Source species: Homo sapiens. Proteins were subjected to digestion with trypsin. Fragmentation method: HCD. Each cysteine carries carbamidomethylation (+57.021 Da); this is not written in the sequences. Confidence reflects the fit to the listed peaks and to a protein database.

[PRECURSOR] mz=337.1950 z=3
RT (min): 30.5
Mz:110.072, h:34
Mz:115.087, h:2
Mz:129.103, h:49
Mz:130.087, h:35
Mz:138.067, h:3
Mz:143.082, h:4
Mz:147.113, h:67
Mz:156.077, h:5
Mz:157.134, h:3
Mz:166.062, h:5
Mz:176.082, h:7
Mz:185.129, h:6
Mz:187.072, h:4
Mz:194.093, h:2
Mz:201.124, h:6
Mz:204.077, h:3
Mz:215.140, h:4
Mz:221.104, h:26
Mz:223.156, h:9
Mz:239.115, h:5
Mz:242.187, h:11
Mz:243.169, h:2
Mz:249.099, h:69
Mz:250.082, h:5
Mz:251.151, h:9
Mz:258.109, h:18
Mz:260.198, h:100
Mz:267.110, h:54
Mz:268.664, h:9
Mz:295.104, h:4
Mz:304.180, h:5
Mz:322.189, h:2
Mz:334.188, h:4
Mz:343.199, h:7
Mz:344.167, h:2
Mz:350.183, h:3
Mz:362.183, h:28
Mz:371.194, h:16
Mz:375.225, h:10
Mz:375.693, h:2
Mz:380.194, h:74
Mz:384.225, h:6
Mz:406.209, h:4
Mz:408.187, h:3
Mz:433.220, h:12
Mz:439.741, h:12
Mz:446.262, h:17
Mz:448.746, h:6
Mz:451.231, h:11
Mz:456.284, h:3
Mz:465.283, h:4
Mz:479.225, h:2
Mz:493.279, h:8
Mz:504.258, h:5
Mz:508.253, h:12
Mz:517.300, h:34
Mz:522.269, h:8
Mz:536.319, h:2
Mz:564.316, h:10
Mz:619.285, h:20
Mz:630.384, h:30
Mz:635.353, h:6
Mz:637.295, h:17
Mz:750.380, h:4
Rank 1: LEHIAADIK
Probability correct: 0.99
Monoisotopic mass: 1008.5604 Da
Precursor mass error: +2.7 ppm
Matched intensity: 81%
Marked peaks:
260.198 → y2
380.194 → b3
249.099 → internal-EH-18
147.113 → y1
267.110 → internal-EH
129.103 → y1-18
130.087 → y1-17
110.072 → imm(H)
517.300 → y5
630.384 → y6
362.183 → b3-18
258.109 → internal-AAD
446.262 → y4
371.194 → internal-IAAD
439.741 → y8-18^2
242.187 → y2-18
451.231 → internal-EHIA
564.316 → b5
375.225 → y3
251.151 → internal-HI
223.156 → internal-HI-28
493.279 → b4
384.225 → y7^2
185.129 → internal-IA
635.353 → b6
448.746 → y8^2
239.115 → internal-EH-28
750.380 → b7
465.283 → a4
143.082 → internal-AA
187.072 → internal-AD
215.140 → a2
157.134 → internal-IA-28
322.189 → internal-HIA
243.169 → y2-17
115.087 → internal-AA-28
375.693 → b7^2
536.319 → a5